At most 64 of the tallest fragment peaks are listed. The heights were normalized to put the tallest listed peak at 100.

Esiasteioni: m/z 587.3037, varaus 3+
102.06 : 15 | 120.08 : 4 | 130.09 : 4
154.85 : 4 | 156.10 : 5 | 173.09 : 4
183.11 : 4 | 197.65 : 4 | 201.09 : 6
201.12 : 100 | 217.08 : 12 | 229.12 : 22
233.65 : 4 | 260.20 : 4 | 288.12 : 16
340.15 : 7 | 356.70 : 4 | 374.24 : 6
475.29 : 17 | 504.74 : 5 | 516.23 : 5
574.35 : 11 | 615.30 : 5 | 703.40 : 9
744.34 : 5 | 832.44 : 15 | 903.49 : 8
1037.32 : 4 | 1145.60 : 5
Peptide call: DITDAVELAEEVTNLK (confidence 99%)
Mods: none; Molecular formula: C75H126N18O30; Mass error: +0.3 ppm; Matched intensity: 85%; Bonds covered: 11 of 15; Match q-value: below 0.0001; From protein: Putative sigma L-dependent transcriptional regulator YqiR (yqiR, P54529); Measured neutral mass: 1758.889 Da
Labelled peaks: y2 at 260.20; y3 at 374.24; y4 at 475.29; y5 at 574.35; y6 at 703.40; y7 at 832.44; y8 at 903.49; y10 at 1145.60; b2 at 229.12; b5 at 516.23; b6 at 615.30; b7 at 744.34; y1-NH3 at 130.09; a2 at 201.12; AE-CO internal at 173.09; AE internal at 201.09; TD internal at 217.08; TDA internal at 288.12; imm. E at 102.06

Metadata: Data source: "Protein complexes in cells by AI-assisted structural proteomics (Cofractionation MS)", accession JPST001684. The sample was sourced from Bacillus subtilis subsp. subtilis str. 168. Digested with trypsin. Run on Q Exactive.